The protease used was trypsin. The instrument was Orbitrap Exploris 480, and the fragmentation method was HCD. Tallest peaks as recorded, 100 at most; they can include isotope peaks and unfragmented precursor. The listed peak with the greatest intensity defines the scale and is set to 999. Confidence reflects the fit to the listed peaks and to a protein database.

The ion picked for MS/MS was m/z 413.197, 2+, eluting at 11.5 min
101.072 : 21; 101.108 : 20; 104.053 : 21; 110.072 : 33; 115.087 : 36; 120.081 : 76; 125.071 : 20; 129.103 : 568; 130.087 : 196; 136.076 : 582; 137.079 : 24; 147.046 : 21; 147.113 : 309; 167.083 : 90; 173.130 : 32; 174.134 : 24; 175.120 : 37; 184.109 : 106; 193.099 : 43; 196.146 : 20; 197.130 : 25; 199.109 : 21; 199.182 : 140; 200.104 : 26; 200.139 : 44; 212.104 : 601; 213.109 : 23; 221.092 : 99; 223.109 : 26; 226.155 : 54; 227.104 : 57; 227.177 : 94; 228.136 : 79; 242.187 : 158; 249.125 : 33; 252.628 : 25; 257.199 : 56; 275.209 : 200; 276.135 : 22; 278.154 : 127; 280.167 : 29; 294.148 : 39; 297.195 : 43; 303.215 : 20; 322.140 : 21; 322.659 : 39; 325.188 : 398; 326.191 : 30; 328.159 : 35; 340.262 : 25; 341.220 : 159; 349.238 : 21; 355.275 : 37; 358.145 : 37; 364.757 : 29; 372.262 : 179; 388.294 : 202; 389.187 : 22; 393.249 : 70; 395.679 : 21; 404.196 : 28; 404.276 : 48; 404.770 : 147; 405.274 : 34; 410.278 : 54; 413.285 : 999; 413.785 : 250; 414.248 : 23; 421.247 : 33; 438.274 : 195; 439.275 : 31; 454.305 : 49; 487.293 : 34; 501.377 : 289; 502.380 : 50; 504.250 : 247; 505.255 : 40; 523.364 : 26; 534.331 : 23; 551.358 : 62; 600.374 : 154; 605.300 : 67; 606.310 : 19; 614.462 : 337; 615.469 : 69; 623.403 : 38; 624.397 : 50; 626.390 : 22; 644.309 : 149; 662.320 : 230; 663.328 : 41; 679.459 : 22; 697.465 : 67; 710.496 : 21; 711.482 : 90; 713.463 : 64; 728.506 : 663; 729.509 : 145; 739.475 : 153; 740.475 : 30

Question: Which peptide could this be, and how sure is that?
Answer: YGTPEMK
Confidence: 0.99

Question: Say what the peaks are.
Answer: 136.076 immonium Y, 129.103 y1-H2O, 147.113 y1, 504.250 y4, 662.320 y6, 130.087 y1-NH3, 644.309 y6-H2O, 278.154 y2, 221.092 b2, 605.300 y5, 193.099 a2, 663.328 y6 13C, 505.255 y4 13C, 322.659 y6-H2O^2, 294.148 a3, 358.145 internal PEM, 252.628 y4^2, 137.079 immonium Y 13C, 389.187 y3-H2O, 322.140 b3, 104.053 immonium M, 101.108 immonium K
Likely interfering peptide: PNIILKK [z=2] - 212.104 b2, 275.209 y2, 325.188 b3, 388.294 y3, 438.274 b4, 501.377 y4, 551.358 b5, 614.462 y5, 728.506 y6